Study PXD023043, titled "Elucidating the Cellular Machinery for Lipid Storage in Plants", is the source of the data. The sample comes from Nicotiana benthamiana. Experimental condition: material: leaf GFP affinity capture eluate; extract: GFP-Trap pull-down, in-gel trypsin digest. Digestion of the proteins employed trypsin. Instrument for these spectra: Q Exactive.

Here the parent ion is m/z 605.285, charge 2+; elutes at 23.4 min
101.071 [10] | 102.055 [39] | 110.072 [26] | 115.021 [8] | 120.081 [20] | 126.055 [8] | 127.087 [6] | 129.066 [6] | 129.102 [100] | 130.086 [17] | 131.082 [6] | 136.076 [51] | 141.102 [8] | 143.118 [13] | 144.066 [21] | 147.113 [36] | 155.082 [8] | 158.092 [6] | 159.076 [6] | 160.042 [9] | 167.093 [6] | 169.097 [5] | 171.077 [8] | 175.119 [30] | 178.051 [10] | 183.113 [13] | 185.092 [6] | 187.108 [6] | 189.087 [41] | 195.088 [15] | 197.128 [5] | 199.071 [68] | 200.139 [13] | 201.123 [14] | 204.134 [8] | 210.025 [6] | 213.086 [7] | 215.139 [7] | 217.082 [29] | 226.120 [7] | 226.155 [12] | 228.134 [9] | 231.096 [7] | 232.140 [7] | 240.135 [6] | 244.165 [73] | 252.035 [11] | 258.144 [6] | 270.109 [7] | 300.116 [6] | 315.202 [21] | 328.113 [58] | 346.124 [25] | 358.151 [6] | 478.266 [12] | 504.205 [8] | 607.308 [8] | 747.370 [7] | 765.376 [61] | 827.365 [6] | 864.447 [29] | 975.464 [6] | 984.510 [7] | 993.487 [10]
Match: DTEVGTEYAPK - almost certain, 99%
Modified residues: none
Monoisotopic mass: 1208.5561 Da
Neutral mass: 1208.555 Da
Residues whose order the peaks leave open: D1-T2, G5-T6
Annotation: 102.055 -> immonium E | 129.102 -> y1-H2O | 130.086 -> y1-NH3 | 131.082 -> internal GT-CO | 136.076 -> immonium Y | 141.102 -> internal AP-CO | 147.113 -> y1 | 159.076 -> internal GT | 169.097 -> internal AP | 189.087 -> a2 | 199.071 -> b2-H2O | 213.086 -> internal TE-H2O | 217.082 -> b2 | 226.155 -> y2-H2O | 231.096 -> internal TE | 240.135 -> internal VGT-H2O | 244.165 -> y2 | 258.144 -> internal VGT | 315.202 -> y3 | 328.113 -> b3-H2O | 346.124 -> b3 | 478.266 -> y4 | 607.308 -> y5 | 747.370 -> y7-H2O | 765.376 -> y7 | 864.447 -> y8 | 993.487 -> y9